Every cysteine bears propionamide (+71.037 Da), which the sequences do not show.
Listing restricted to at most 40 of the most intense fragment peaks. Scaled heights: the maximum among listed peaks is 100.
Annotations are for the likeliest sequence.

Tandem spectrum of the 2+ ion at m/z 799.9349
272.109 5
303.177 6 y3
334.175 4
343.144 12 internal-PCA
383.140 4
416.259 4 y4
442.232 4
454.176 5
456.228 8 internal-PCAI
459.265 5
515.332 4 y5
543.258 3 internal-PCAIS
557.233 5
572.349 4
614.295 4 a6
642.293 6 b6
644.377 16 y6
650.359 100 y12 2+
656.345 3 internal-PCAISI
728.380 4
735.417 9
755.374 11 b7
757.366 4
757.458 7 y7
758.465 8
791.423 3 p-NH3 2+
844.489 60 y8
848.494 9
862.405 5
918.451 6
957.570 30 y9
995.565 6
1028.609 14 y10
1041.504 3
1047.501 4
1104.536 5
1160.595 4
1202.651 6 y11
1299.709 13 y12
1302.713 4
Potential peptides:
1. GLEPCAISIEVLGAR - high
Chemical formula: C69H119N19O22S; Error: +3.4 ppm; Matched intensity: 74%; Backbone bonds with an ion: 10 of 14; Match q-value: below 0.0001; Species: Homo sapiens; Order not shown by the fragments: G1-E3, G13-R15

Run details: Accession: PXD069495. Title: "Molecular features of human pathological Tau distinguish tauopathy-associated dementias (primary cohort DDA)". The sample was sourced from Homo sapiens. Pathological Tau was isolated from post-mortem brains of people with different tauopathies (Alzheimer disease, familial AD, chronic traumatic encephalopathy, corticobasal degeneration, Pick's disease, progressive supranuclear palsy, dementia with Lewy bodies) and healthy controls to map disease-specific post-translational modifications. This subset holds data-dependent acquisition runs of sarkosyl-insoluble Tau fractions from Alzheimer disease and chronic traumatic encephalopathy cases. The sample: material: cerebral cortex; clinical group: Alzheimer disease; extract: sarkosyl-insoluble fraction. The sample was digested using trypsin. MS/MS acquired on timsTOF Pro.